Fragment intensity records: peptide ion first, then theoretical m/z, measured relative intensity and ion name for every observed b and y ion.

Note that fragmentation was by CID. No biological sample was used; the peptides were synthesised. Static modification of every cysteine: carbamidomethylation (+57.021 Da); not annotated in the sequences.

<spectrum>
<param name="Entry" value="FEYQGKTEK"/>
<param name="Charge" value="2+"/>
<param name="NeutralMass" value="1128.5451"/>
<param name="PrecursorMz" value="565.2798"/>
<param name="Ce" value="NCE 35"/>
<mzs>853.441 427.224 427.706 277.118 854.404 491.746 492.227 983.447 690.378 377.182 377.203 440.182 753.357 982.484 505.298 276.155 625.262 345.693 568.240 281.663</mzs>
<intensities>1.00 0.91 0.91 0.57 0.42 0.26 0.26 0.25 0.23 0.18 0.18 0.13 0.07 0.05 0.04 0.03 0.02 0.01 0.01 0.01</intensities>
<assignment>"y7" "y7^2+" "b7^2+" "b2" "b7" "y8^2+" "b8^2+" "b8" "y6" "b6^2+" "y3" "b3" "b6" "y8" "y4" "y2" "b5" "y6^2+" "b4" "y5^2+"</assignment>
</spectrum>

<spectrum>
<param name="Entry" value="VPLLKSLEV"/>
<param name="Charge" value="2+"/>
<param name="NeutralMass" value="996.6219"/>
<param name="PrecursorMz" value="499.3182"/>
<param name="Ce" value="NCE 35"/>
<mzs>449.784 801.508 440.779 688.424 575.340 880.550 898.561 197.128 423.297 401.258 310.213 751.508 551.392 247.129 447.245 638.424 360.213 344.716 276.199 319.715 288.174</mzs>
<intensities>1.00 0.16 0.11 0.10 0.07 0.06 0.05 0.04 0.03 0.03 0.03 0.02 0.01 0.01 0.01 0.01 0.01 0.01 0.01 0.01 0.01</intensities>
<assignment>"y8^2+" "y7" "b8^2+" "y6" "y5" "b8" "y8" "b2" "b4" "y7^2+" "b3" "b7" "b5" "y2" "y4" "b6" "y3" "y6^2+" "b5^2+" "b6^2+" "y5^2+"</assignment>
</spectrum>

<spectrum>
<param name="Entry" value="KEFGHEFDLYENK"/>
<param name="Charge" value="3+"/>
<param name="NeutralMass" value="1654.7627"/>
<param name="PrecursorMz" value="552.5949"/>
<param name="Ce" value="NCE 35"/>
<mzs>764.341 755.336 698.314 699.820 781.373 666.346 928.441 261.156 495.719 599.294 633.793 438.206 300.150 1057.484 626.286 390.198 529.245 597.775 728.336 990.432 462.235 464.724 1103.516 391.190 258.145 333.676 405.213 875.405 553.262 1266.579 1251.564 552.261 1395.622 1194.543 203.110</mzs>
<intensities>1.00 0.77 0.62 0.42 0.39 0.33 0.33 0.32 0.26 0.24 0.23 0.16 0.13 0.10 0.10 0.09 0.09 0.09 0.07 0.03 0.03 0.03 0.03 0.02 0.02 0.02 0.02 0.02 0.02 0.01 0.01 0.01 0.01 0.01 0.01</intensities>
<assignment>"y12^2+" "b12^2+" "b11^2+" "y11^2+" "y6" "y5" "y7" "y2" "b8^2+" "b5" "b10^2+" "b7^2+" "b5^2+" "y8" "y10^2+" "y3" "y8^2+" "y9^2+" "b6" "b8" "b4" "y7^2+" "b9" "y6^2+" "b2" "y5^2+" "b3" "b7" "y4" "b10" "y10" "b9^2+" "b11" "y9" "b3^2+"</assignment>
</spectrum>

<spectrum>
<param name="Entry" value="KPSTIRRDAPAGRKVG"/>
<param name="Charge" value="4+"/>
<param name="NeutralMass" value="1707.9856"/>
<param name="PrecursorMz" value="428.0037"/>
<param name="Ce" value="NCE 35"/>
<mzs>527.638 313.187 495.287 755.452 342.533 342.711 342.865 684.415 318.854 378.230 469.604 513.296 527.319 420.264 513.794 516.325 512.302 435.743 477.778 587.362 303.203 417.570 280.512 175.108 394.899 432.593 374.884 466.276 342.214 561.823 591.844 683.420 226.155 597.341 172.780 648.386 230.156 258.666 294.185 625.852 196.459 228.478 228.810 698.910 870.479</mzs>
<intensities>1.00 0.04 0.02 0.02 0.01 0.01 0.01 0.01 0.01 0.01 0.01 0.01 0.01 0.01 0.01 0.01 0.01 0.01 0.01 0.01 0.01 0.01 0.01 0.01 0.01 0.01 0.01 0.01 0.01 0.01 0.01 0.01 0.01 0.01 0.01 0.01 0.01 0.01 0.01 0.01 0.01 0.01 0.01 0.01 0.01</intensities>
<assignment>"y15^3+" "b3" "y14^3+" "y8" "b9^3+" "y7^2+" "y10^3+" "y7" "b8^3+" "y8^2+" "b13^3+" "b9^2+" "b5" "b7^2+" "y10^2+" "y5" "b14^3+" "y9^2+" "b8^2+" "y6" "y3" "b12^3+" "b7^3+" "y2" "y11^3+" "y12^3+" "b10^3+" "y13^3+" "b6^2+" "b10^2+" "y11^2+" "b6" "b2" "b11^2+" "y5^3+" "y12^2+" "y4^2+" "y5^2+" "y6^2+" "b12^2+" "y6^3+" "b6^3+" "y7^3+" "y13^2+" "y9"</assignment>
</spectrum>

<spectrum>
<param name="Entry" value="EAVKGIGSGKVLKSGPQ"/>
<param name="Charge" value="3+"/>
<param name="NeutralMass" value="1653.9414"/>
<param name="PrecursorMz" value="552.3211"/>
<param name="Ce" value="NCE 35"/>
<mzs>629.362 614.356 728.430 678.404 516.278 727.938 513.801 529.304 763.457 244.129 364.719 754.943 388.183 706.417 927.526 428.766 457.277 634.390 500.793 201.087 799.431 570.343 598.356 464.267 300.155 301.151 585.846 655.377 742.409 856.525 913.547 1139.678 315.184 400.219 1227.706 1057.600 1026.594 243.140 328.192 1000.579 1170.684 1267.773</mzs>
<intensities>1.00 0.98 0.93 0.39 0.35 0.22 0.21 0.13 0.12 0.11 0.11 0.10 0.10 0.09 0.08 0.07 0.07 0.06 0.05 0.05 0.05 0.04 0.04 0.04 0.03 0.03 0.03 0.03 0.02 0.02 0.01 0.01 0.01 0.01 0.01 0.01 0.01 0.01 0.01 0.01 0.01 0.01</intensities>
<assignment>"y6" "y13^2+" "y7" "y14^2+" "y5" "y15^2+" "b11^2+" "y11^2+" "y16^2+" "y2" "y7^2+" "b16^2+" "y4" "b15^2+" "b10" "y8^2+" "y9^2+" "b13^2+" "y10^2+" "b2" "b9" "b12^2+" "b6" "b10^2+" "b3" "y3" "y12^2+" "b7" "b8" "y8" "y9" "b12" "y6^2+" "b9^2+" "y13" "y11" "b11" "b5^2+" "b7^2+" "y10" "y12" "b13"</assignment>
</spectrum>

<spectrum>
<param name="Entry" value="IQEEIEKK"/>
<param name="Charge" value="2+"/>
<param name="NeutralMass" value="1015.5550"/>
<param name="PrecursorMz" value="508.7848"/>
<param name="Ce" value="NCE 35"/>
<mzs>500.235 775.420 452.243 275.208 742.362 242.150 646.377 870.457 903.478 371.193 613.319 404.250 517.334 435.732 147.113 388.213 259.171 323.692</mzs>
<intensities>1.00 0.71 0.19 0.18 0.16 0.16 0.10 0.08 0.07 0.07 0.07 0.06 0.05 0.05 0.03 0.03 0.02 0.01</intensities>
<assignment>"b4" "y6" "y7^2+" "y2" "b6" "b2" "y5" "b7" "y7" "b3" "b5" "y3" "y4" "b7^2+" "y1" "y6^2+" "y4^2+" "y5^2+"</assignment>
</spectrum>

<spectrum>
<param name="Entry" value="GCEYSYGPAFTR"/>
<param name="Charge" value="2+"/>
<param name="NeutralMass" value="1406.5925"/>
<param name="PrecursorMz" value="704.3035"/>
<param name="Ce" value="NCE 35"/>
<mzs>648.346 898.442 811.410 591.325 1061.505 760.261 1132.440 597.197 817.282 1190.548 276.167 423.235 510.165 347.102 985.372 218.059 1233.488 595.777 494.272 675.793 449.725 531.256 406.208 914.335 324.677</mzs>
<intensities>1.00 0.51 0.48 0.44 0.30 0.29 0.20 0.18 0.17 0.16 0.14 0.14 0.12 0.11 0.09 0.05 0.05 0.03 0.01 0.01 0.01 0.01 0.01 0.01 0.01</intensities>
<assignment>"y6" "y8" "y7" "y5" "y9" "b6" "b10" "b5" "b7" "y10" "y2" "y3" "b4" "b3" "b9" "b2" "b11" "y10^2+" "y4" "y11^2+" "y8^2+" "y9^2+" "y7^2+" "b8" "y6^2+"</assignment>
</spectrum>

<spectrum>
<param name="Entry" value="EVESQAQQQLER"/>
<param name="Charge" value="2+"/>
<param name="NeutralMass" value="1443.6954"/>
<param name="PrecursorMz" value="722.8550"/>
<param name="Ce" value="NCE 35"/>
<mzs>872.458 673.363 801.421 545.304 608.799 417.246 1087.549 304.162 544.278 644.289 772.347 1141.548 1000.517 1270.591 900.406 1028.464 573.251 358.161 1216.592 500.762 445.193 229.118 658.334 401.214 436.733</mzs>
<intensities>1.00 0.81 0.74 0.66 0.47 0.46 0.45 0.34 0.26 0.23 0.20 0.19 0.19 0.19 0.18 0.16 0.15 0.09 0.08 0.06 0.03 0.03 0.02 0.01 0.01</intensities>
<assignment>"y7" "y5" "y6" "y4" "y10^2+" "y3" "y9" "y2" "y9^2+" "b6" "b7" "b10" "y8" "b11" "b8" "b9" "b5" "b3" "y10" "y8^2+" "b4" "b2" "y11^2+" "y6^2+" "y7^2+"</assignment>
</spectrum>